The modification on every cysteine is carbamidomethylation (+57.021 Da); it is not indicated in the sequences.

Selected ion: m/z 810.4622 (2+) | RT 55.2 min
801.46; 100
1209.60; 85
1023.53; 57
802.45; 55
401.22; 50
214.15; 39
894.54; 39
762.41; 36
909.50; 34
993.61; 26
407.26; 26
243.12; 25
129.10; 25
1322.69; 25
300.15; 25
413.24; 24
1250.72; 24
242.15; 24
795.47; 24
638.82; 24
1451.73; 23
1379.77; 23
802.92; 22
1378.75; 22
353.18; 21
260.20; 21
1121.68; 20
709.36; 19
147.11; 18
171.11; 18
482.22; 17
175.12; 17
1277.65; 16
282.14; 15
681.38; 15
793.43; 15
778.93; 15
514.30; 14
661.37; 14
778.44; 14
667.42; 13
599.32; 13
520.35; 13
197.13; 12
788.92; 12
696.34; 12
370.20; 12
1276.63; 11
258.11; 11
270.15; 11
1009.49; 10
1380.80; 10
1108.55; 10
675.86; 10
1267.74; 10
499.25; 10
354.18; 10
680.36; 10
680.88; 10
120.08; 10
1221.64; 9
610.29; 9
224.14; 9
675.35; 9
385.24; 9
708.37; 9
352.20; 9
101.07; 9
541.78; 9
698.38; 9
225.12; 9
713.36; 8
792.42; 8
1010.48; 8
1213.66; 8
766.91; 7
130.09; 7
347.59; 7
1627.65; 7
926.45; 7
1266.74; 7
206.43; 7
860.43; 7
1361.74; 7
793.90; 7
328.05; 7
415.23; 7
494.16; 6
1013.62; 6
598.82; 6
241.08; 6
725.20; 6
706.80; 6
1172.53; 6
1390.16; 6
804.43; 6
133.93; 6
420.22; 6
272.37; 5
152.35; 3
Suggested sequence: QIQEQVVQFLFIK
Match confidence: 99%
Competing matches: n/a
Calculated mass: 1618.9083 Da
Matched intensity: 40%
Explained peaks: a1 101.07, immonium F 120.08, y1-H2O 129.10, y1-NH3 130.09, y1 147.11, a2 214.15, b2-H2O 224.14, b2-NH3 225.12, b2 242.15, y2 260.20, b3-H2O 352.20, b3-NH3 353.18, b3 370.20, y3 407.26, b4-NH3 482.22, b4 499.25, y4 520.35, b5-NH3 610.29, y5 667.42, y11-H2O 2+ 680.88, y11-NH3 2+ 681.38, b6-H2O 708.37, b6-NH3 709.36, y6-NH3 778.44, y6 795.47, prec-H2O 2+ 801.46, y7 894.54, y8 993.61, y9 1121.68, b10 1213.66, y10 1250.72, y11-NH3 1361.74, y11 1378.75, y11 isotope 1379.77

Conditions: Fragmentation was carried out by HCD. Sample: chemically synthesised peptides.